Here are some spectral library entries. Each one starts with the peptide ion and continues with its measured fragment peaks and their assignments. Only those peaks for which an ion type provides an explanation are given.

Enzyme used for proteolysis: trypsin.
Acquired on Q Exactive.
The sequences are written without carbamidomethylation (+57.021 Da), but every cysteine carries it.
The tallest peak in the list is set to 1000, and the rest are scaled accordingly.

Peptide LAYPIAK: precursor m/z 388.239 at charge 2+
157.134; 542 (a2)
185.128; 121 (b2)
201.123; 119 (y2-NH3)
218.150; 751 (y2)
233.127; 78 (YP-CO internal)
261.123; 108 (YP internal)
282.181; 336 (PIA internal)
331.234; 94 (y3)
374.210; 123 (YPI internal)
428.287; 1000 (y4)
445.243; 131 (b4)
591.352; 420 (y5)
662.388; 371 (y6)
How sure: 99%